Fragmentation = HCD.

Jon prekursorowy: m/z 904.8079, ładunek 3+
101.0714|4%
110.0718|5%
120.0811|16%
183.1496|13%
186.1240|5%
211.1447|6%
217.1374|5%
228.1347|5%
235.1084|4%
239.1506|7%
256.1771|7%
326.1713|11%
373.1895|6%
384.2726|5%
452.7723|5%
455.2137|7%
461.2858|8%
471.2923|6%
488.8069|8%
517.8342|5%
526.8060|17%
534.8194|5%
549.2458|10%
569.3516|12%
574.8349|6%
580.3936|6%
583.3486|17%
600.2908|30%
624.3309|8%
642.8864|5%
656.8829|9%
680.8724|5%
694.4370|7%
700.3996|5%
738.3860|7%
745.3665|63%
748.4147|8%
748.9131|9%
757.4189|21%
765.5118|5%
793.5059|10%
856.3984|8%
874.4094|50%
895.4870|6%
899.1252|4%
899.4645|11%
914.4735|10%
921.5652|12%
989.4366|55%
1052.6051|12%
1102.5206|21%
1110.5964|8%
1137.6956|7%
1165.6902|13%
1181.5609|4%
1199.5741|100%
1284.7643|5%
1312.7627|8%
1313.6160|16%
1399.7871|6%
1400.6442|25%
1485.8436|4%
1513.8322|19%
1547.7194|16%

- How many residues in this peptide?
  The peptide has 23 residues.

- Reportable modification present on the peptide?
  Yes, this peptide carries carbamidomethylation on C22.

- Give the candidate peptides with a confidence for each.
  VRKPVNVQMLFSNPLDEPVRDC[Carbamidomethyl]V (very strong, 99%)

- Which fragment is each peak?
  Q immonium (101.07), b2-NH3^2+ (120.08), int. PL-CO (183.15), int. PL (211.14), int. VQ (228.13), int. FS (235.11), b2-NH3 (239.15), b2 (256.18), int. PLD (326.17), y6^2+ (373.19), b3 (384.27), b8-NH3^2+ (452.77), int. PLDE (455.21), b8^2+ (461.29), b9^2+ (526.81), y4 (549.25), b10-NH3^2+ (574.83), b5 (580.39), b10^2+ (583.35), y10^2+ (600.29), b11^2+ (656.88), b6 (694.44), b12^2+ (700.40), y6 (745.37), b13-H2O^2+ (748.41), b13-NH3^2+ (748.91), b13^2+ (757.42), a7 (765.51), b7 (793.51), y7-H2O (856.40), y7 (874.41), precursor-NH3^3+ (899.13), precursor-NH3^3+ 13C (899.46), b8 (921.57), y8 (989.44), b9 (1052.61), y9 (1102.52), a10 (1137.70), b10 (1165.69), y10-H2O (1181.56), y10 (1199.57), a11 (1284.76), b11 (1312.76), y11 (1313.62), b12 (1399.79), y12 (1400.64), a13 (1485.84), b13 (1513.83), y13 (1547.72)

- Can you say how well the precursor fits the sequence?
  Theoretical m/z = 904.8035, thus error = +4.8 ppm.